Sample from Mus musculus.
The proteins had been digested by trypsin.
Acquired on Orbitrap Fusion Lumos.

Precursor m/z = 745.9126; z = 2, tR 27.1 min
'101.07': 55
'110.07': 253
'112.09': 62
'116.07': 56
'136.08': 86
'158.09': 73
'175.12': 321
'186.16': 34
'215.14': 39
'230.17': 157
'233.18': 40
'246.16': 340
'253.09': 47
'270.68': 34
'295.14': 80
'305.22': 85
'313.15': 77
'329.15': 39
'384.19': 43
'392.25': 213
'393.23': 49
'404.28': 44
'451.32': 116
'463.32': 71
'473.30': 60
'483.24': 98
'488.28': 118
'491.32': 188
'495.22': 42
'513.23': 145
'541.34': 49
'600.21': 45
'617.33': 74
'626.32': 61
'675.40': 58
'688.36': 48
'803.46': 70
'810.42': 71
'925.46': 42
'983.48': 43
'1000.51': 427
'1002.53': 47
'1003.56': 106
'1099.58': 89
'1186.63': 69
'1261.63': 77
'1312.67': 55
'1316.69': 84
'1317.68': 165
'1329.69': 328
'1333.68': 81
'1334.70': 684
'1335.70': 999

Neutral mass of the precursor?
M = (m/z − 1.00728) × 2 = 1489.811 Da.

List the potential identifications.
[TMTpro]-SVPSQAEIEAR
Confidence in the match: high

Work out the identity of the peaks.
ion	m/z
immonium Q	101.07
immonium R-NH3	112.09
y1-NH3	158.09
y1	175.12
y2	246.16
int(PSQ-H2O)	295.14
whole tag	305.22
int(PSQ)	313.15
int(QAE)	329.15
int(PSQA)	384.19
b1	392.25
a2	463.32
b2-H2O	473.30
y4	488.28
b2	491.32
int(PSQAE)	513.23
y5	617.33
int(PSQAEI)	626.32
b4	675.40
y6	688.36
b5	803.46
y9-NH3	983.48
y9	1000.51
b7	1003.56
y10	1099.58
b10	1316.69